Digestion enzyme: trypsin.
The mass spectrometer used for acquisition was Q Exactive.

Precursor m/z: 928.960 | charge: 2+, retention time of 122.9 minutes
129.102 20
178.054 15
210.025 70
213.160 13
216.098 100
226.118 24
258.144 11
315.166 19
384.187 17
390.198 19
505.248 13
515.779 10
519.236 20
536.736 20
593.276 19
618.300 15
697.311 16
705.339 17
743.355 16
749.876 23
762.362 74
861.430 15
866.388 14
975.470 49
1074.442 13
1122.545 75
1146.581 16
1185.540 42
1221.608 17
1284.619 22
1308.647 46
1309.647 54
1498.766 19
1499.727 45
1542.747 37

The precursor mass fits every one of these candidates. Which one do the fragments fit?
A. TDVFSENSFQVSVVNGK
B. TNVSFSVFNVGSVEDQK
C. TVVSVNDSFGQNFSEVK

Selected: B, TNVSFSVFNVGSVEDQK. Matched fragment ions of the b and y series: 0 for A, 13 for B and 0 for C.

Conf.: firm, 99%
Explained peaks: y1-H2O = 129.102, b2 = 216.098, y2-NH3 = 258.144, b3 = 315.166, b4-H2O = 384.187, y3 = 390.198, y4 = 519.236, y5 = 618.300, y6 = 705.339, y7 = 762.362, y8 = 861.430, y9 = 975.470, y10 = 1122.545, y11 = 1221.608, y12 = 1308.647, y12 isotope = 1309.647, y14 = 1542.747